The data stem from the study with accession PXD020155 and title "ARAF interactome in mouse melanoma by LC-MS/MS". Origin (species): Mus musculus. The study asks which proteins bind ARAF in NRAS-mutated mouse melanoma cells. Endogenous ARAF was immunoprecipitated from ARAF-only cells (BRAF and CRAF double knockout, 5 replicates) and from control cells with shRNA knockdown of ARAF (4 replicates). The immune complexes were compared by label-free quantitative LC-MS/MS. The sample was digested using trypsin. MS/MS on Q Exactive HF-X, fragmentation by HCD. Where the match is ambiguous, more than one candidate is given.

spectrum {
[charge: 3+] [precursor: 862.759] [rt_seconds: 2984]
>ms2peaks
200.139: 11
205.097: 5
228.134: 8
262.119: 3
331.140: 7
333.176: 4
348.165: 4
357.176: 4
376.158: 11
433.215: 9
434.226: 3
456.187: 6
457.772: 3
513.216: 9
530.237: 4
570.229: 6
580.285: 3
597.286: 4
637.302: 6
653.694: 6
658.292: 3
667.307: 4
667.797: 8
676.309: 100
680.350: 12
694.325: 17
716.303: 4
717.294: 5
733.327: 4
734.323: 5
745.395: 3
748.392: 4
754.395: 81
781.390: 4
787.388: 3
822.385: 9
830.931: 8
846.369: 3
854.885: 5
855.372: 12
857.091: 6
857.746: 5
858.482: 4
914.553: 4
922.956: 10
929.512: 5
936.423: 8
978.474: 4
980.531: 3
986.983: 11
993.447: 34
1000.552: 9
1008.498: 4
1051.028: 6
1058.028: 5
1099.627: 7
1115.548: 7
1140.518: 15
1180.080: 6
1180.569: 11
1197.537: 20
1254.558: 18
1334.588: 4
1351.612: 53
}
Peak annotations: y3 +GEK (333.18) | y4 +T (434.23) | y5 +Y (597.29) | y12²⁺ (680.35) | y17²⁺ (922.96) | y18²⁺ +Q (986.98) | y19²⁺ +K (1051.03) | y20²⁺ +E (1115.55) | y21²⁺ +E (1180.08) | b2 +NL (228.13) | b3 +E (357.18) | y18-NH3²⁺ (978.47) | b7-H2O (781.39) | a2 (200.14) | p-NH3³⁺ (857.09)
What it could be:
1. NLEEKQGAEIDGRSVSLYYTGEK - 0.90
Share of listed intensity explained: 15%
Bond coverage: 9 of 22
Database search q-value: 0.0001
Further peaks fit a co-eluting peptide: YSDM[Oxidation]IVAAIQAEKNR/2 at m/z 862.94, with y6 (745.40) | y7 (858.48) | y8 (929.51) | y9 (1000.55) | y10 (1099.63)